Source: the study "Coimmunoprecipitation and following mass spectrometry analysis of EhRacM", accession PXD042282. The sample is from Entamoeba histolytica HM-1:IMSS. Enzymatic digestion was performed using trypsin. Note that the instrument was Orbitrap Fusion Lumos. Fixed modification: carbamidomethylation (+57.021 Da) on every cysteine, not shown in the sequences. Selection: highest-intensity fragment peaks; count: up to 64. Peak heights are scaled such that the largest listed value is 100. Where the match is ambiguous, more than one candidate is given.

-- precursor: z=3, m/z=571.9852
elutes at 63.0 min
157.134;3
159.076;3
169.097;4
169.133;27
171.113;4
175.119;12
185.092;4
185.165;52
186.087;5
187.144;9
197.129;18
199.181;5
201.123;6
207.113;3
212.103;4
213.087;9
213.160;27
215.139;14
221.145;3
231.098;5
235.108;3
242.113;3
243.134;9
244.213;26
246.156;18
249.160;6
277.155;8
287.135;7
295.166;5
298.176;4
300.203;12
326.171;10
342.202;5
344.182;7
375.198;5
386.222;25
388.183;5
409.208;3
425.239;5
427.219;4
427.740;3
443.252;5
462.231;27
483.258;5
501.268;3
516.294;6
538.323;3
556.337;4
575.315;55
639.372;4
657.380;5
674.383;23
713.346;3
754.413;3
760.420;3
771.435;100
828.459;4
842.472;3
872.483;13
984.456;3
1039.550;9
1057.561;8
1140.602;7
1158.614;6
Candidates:
1. VLETLTGQTPVLSEAR (high, 99%)
Modifications: none; Elemental formula: C74H128N20O26; Calculated mass: 1712.9309 Da; Precursor error: +1.7 ppm; Matched intensity: 82%; Backbone bonds with an ion: 13 of 15; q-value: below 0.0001
Fragment assignments: 175.12 y1 | 246.16 y2 | 375.20 y3 | 462.23 y4 | 575.32 y5 | 674.38 y6 | 771.44 y7 | 386.22 y7 2+ | 872.48 y8 | 1057.56 y10 | 1158.61 y11 | 501.27 y14 3+ | 213.16 b2 | 342.20 b3 | 443.25 b4 | 556.34 b5 | 657.38 b6 | 754.41 y7-NH3 | 427.74 y8-H2O 2+ | 1039.55 y10-H2O | 1140.60 y11-H2O | 425.24 b4-H2O | 538.32 b5-H2O | 639.37 b6-H2O | 185.17 a2 | 159.08 int(TG) | 169.13 int(PV-CO) | 186.09 int(GQ) | 187.14 int(TL-CO) | 197.13 int(PV) | 201.12 int(LS) | 213.09 int(ET-H2O) | 215.14 int(TL) | 231.10 int(ET) | 243.13 int(LE) | 287.14 int(TGQ) | 298.18 int(TPV) | 326.17 int(LET-H2O) | 344.18 int(LET) | 388.18 int(TGQT)